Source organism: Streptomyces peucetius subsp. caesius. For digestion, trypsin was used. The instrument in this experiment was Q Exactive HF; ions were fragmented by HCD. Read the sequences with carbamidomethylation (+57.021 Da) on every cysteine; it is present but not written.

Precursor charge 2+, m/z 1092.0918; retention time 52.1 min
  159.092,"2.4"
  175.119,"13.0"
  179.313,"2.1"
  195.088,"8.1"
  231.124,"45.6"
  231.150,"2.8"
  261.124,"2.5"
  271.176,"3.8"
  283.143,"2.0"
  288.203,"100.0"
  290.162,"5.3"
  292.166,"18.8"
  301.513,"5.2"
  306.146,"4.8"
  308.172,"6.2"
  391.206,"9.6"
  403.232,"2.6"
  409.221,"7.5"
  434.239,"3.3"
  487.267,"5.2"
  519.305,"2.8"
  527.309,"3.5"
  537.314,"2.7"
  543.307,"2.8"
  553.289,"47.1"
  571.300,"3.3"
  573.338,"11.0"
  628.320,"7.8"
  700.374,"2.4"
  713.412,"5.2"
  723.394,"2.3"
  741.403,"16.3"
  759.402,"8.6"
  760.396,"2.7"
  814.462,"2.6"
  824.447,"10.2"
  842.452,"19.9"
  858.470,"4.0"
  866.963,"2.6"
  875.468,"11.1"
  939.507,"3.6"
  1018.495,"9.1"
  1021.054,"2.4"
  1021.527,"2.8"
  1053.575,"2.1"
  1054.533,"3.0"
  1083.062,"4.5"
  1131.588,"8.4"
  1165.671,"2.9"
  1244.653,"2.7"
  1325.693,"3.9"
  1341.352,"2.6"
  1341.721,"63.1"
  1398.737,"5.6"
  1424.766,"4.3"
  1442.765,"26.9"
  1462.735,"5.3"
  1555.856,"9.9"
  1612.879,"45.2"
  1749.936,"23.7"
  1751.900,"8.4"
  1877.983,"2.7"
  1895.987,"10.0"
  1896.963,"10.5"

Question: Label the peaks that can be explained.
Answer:
mz,ion
175.12,y1
195.09,int HG
271.18,y2-NH3
288.20,y2
292.17,int YK
306.15,b3
308.17,int HGL
403.23,y3
409.22,int HGLT
434.24,b4
543.31,a5
553.29,b5-H2O
571.30,b5
573.34,y5
628.32,b6
713.41,a7
723.39,b7-H2O
741.40,b7
759.40,y7
814.46,a8
824.45,b8-H2O
842.45,b8
858.47,y8
866.96,y16-NH3²⁺
875.47,y16²⁺
939.51,b9
1018.50,y9
1021.05,y18²⁺
1131.59,y10
1165.67,b11
1244.65,y11
1325.69,b12
1341.72,y12
1424.77,b13
1442.77,y13
1555.86,y14
1612.88,y15
1749.94,y16
1877.98,b18-H2O
1895.99,b18

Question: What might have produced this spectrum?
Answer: AAYKHGLTPILCVGEGLDIR - high, 99%

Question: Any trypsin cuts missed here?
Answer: It contains 1, located after K4.

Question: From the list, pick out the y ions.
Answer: y1, y2, y3, y5, y7, y8, y9, y10, y11, y12, y13, y14, y15, y16 and y18.